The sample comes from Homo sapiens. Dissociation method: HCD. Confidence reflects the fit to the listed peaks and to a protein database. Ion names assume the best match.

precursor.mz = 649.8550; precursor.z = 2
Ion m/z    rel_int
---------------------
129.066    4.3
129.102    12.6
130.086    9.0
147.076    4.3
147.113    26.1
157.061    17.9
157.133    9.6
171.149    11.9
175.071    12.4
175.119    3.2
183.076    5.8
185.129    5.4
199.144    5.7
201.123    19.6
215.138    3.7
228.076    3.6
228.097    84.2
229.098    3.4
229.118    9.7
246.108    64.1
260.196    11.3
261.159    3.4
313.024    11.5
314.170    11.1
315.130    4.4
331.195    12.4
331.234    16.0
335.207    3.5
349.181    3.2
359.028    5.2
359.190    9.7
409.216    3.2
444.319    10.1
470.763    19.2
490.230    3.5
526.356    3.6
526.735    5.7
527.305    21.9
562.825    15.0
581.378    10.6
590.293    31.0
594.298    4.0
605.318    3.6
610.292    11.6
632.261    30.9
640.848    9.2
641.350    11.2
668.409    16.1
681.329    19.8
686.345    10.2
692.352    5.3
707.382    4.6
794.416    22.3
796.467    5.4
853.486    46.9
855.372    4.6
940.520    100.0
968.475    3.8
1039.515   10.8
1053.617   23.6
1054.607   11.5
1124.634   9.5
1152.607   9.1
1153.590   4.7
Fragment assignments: 147.113 = y(1) +K; 260.196 = y(2) +I; 331.234 = y(3) +A; 444.319 = y(4) +L; 581.378 = y(5) +H; 668.409 = y(6) +S; 796.467 = y(7) +Q; 853.486 = y(8) +G; 940.520 = y(9) +S; 470.763 = y(9) 2+; 527.305 = y(10) 2+ +L; 1124.634 = y(11) +A; 562.825 = y(11) 2+; 175.071 = b(2) +SS; 246.108 = b(3) +A; 359.190 = b(4) +L; 968.475 = b(10); 1039.515 = b(11) +A; 1152.607 = b(12) +I; 129.102 = y(1)-H2O; 130.086 = y(1)-NH3; 157.061 = b(2)-H2O; 228.097 = b(3)-H2O; 147.076 = a(2); 331.195 = a(4); 640.848 = precursor-H2O 2+; 641.350 = precursor-NH3 2+; 157.133 = int(AL-CO); 185.129 = int(AL); 201.123 = int(LS); 409.216 = int(SHLA)
Likeliest peptide: SSALSGQSHLAIK (99%)
Modifications: none; Intensity explained: 68%; Bond coverage: 11 of 12; Protein match: Transducin-like enhancer protein 1 (TLE1, Q04724); Protein positions: 168-180; Protein's organism: Homo sapiens; Neutral mass: 1297.695 Da; Order not shown by the fragments: none